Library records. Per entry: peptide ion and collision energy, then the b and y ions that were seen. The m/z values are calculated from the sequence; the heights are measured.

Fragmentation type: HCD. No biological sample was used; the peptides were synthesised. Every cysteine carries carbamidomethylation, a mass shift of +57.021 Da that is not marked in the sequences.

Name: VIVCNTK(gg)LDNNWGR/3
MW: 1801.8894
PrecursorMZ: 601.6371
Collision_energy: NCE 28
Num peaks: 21
175.1190 5 y1
213.1598 63 b2
232.1404 19 y2
312.2282 7 b3
418.2197 16 y3
465.2473 2 b7(2+)
472.2588 3 b4
532.2626 13 y4
558.7809 9 y8(2+)
586.3018 3 b5
609.3047 13 y9(2+)
646.3056 29 y5
666.3262 19 y10(2+)
746.3415 46 y11(2+)
761.3325 62 y6
795.8757 100 y12(2+)
852.4177 16 y13(2+)
874.4166 61 y7
1116.5544 16 y8
1217.6022 13 y9
1331.6451 13 y10

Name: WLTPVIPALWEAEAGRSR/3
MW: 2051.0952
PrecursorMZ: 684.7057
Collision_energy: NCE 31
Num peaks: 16
175.1190 3 y1
300.1707 22 b2
338.1803 1 y6(2+)
373.6988 1 y7(2+)
401.2183 13 b3
546.3107 3 y5
623.3204 1 y11(2+)
671.8467 51 y12(2+)
728.3888 19 y13(2+)
746.3904 2 y7
777.9230 11 y14(2+)
826.4493 100 y15(2+)
876.9732 58 y16(2+)
933.5153 8 y17(2+)
1061.5123 1 y9
1342.6863 4 y12

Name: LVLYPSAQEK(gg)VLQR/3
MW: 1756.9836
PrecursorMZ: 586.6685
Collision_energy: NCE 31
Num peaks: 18
175.1190 4 y1
213.1598 23 b2
303.1775 4 y2
326.2438 6 b3
416.2616 6 y3
515.3300 5 y4
543.3067 3 y8(2+)
586.3599 1 b5
586.8228 3 y9(2+)
635.3491 100 y10(2+)
716.8808 23 y11(2+)
757.4679 5 y5
773.4229 3 y12(2+)
886.5105 5 y6
1014.5691 5 y7
1085.6062 4 y8
1172.6382 4 y9
1269.6909 8 y10

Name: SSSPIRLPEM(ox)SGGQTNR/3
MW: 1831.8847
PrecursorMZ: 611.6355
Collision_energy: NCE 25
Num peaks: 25
175.0713 12 b2
262.1034 3 b3
289.1619 1 y2
360.1752 4 y7(2+)
390.2096 4 y3
433.6929 7 y8(2+)
484.2640 2 b9(2+)
518.2681 4 y4
546.7405 16 y10(2+)
557.7817 5 b10(2+)
575.2896 10 y5
601.2977 2 b11(2+)
603.2826 6 y11(2+)
628.3413 3 b6
629.8085 2 b12(2+)
632.3110 12 y6
681.3331 12 y12(2+)
719.3431 20 y7
737.8752 15 y13(2+)
741.4254 5 b7
786.4016 100 y14(2+)
829.9176 40 y15(2+)
866.3785 3 y8
873.4336 2 y16(2+)
967.5208 3 b9